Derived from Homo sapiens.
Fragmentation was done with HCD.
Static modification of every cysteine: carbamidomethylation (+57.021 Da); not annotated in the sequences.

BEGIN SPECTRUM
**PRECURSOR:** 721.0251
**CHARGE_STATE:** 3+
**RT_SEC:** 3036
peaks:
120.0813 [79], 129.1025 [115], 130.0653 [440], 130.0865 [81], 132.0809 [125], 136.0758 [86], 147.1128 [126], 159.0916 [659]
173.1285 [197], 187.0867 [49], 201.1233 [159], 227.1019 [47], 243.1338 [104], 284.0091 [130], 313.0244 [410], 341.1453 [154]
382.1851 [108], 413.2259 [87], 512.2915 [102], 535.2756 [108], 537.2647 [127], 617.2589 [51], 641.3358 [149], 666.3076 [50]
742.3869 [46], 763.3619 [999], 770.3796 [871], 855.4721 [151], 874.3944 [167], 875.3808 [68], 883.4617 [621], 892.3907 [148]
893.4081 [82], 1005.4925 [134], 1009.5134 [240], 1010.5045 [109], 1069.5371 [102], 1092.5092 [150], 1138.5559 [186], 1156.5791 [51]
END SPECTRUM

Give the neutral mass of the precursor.
Mass (neutral) 2160.053 Da, computed as (m/z − 1.00728) × 3.

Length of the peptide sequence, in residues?
Number of residues: 18.

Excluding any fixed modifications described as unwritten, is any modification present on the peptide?
No reportable modification.

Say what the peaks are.
y1 +K 147.1128, y4 +NFE 537.2647, y5 +E 666.3076, y6 +P 763.3619, y6(2+) 382.1851, y8 +LE 1005.4925, y9 +S 1092.5092, b4 413.2259, b5 +V 512.2915, b6 +E 641.3358, b7 +E 770.3796, b8 +I 883.4617, b9 +W 1069.5371, b9(2+) 535.2756, b10 +S 1156.5791, y1-H2O 129.1025, y1-NH3 130.0865, y7-H2O 874.3944, y7-NH3 875.3808, b10-H2O 1138.5559, a7 742.3869, a8 855.4721, SL-CO internal 173.1285, SL internal 201.1233, EP internal 227.1019, EI internal 243.1338, PEN internal 341.1453, PENFE internal 617.2589, Imm-F 120.0813, Imm-W 159.0916

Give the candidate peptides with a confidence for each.
1) RGAQVEEIWSLEPENFEK (0.99)

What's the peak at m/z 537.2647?
m/z 537.2647 represents y4, namely the last 4 residues (NFEK), charge 1+.

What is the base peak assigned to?
m/z 763.3619 corresponds to y6, i.e. the last 6 residues (PENFEK), charge 1+.

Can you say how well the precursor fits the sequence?
The calculated m/z comes out at 721.0235, for an error of +2.2 ppm.